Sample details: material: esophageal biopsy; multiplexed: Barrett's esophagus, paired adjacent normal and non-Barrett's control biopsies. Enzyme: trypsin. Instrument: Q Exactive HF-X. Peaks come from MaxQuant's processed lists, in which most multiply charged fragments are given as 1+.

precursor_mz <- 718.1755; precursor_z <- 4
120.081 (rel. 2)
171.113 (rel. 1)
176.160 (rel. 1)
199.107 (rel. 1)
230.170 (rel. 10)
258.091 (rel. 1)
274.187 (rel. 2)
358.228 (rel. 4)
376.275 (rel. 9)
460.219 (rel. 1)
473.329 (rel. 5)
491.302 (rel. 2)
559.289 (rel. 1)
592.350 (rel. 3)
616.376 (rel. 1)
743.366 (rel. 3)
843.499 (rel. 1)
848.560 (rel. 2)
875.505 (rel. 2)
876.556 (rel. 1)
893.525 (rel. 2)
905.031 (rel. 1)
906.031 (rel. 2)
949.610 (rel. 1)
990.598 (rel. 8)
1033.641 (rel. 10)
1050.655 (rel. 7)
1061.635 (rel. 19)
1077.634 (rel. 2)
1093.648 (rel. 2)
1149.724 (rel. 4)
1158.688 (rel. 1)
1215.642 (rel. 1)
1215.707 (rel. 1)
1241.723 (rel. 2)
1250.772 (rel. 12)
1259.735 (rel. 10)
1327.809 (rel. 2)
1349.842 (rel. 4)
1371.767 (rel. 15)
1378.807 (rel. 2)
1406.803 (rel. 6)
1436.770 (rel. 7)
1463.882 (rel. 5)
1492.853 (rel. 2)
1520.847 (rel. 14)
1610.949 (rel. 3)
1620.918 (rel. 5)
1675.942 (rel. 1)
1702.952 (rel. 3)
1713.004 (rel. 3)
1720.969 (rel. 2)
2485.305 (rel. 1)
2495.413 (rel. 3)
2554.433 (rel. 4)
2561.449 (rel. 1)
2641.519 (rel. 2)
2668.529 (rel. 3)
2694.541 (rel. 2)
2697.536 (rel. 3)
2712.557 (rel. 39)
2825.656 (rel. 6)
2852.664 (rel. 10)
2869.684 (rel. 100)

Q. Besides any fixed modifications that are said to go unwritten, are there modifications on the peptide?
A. Yes, the peptide carries a TMT 6/10/11-plex tag on the N-terminus, a TMT 6/10/11-plex tag on K2, a TMT 6/10/11-plex tag on K16 and a TMT 6/10/11-plex tag on K19.

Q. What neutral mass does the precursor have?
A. The value is 2868.673 Da, the product of (m/z − 1.00728) and 4.

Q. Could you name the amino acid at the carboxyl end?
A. Residue: lysine (K).

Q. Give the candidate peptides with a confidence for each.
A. [+229.1629]-TK[+229.1629]STGGAPTFNVTVTK[+229.1629]TDK[+229.1629] (prob. 0.99)

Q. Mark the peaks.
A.
mz,ion
120.08,immonium F
230.17,tag ion
376.28,y1
460.22,int. PTFN
491.30,y2
559.29,int. PTFNV
592.35,y3
848.56,a4
876.56,b4
905.03,y12++
949.61,y4
990.60,b6
1033.64,a7
1050.66,y5
1061.64,b7
1149.72,y6
1158.69,b8
1241.72,b9-H2O
1250.77,y7
1259.74,b9
1349.84,y8
1378.81,a10
1406.80,b10
1463.88,y9
1492.85,a11
1520.85,b11
1610.95,y10
1702.95,b13-H2O
1720.97,b13
2869.68,precursor

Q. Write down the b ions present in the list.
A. b4, b6, b7, b8, b9, b10, b11 and b13.

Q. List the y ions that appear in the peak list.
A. y1, y2, y3, y4, y5, y6, y7, y8, y9, y10 and y12.